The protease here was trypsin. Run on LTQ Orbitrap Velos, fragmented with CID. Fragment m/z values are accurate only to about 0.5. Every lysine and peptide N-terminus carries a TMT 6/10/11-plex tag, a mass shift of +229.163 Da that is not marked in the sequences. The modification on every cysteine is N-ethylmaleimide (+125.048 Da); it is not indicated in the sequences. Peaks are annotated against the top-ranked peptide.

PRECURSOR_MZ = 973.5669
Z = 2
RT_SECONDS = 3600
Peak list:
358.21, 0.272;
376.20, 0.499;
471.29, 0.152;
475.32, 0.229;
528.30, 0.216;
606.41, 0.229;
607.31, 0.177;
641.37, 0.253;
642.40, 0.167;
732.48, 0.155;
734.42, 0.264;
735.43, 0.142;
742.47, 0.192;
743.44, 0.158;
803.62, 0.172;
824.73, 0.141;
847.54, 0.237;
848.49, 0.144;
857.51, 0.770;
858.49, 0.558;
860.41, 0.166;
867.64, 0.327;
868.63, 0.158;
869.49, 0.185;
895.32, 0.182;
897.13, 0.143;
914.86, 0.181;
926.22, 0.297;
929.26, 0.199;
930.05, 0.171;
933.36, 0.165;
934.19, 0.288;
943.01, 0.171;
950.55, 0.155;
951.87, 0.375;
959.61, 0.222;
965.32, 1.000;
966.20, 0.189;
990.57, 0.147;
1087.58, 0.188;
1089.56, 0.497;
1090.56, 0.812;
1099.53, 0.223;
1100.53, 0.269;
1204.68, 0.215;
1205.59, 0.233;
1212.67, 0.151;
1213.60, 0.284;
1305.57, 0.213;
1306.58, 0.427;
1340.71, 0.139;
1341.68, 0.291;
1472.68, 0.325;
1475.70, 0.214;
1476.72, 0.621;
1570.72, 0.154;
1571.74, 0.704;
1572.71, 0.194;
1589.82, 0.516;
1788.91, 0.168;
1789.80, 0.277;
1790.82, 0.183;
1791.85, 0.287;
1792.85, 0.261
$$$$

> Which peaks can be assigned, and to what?
376.20 [y1 +K] | 475.32 [y2 +V] | 606.41 [y3 +M] | 734.42 [y4 +Q] | 847.54 [y5 +I] | 1089.56 [y7 +NQ] | 1204.68 [y8 +D] | 1305.57 [y9 +T] | 1475.70 [y11 +GL] | 358.21 [b1 +Q] | 471.29 [b2 +L] | 528.30 [b3 +G] | 641.37 [b4 +L] | 742.47 [b5 +T] | 857.51 [b6 +D] | 1099.53 [b8 +NQ] | 1212.67 [b9 +I] | 1340.71 [b10 +Q] | 735.43 [y4 M+1] | 848.49 [y5 M+1]

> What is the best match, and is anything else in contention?
QLGLTDNQIQMVK
Estimated confidence: very strong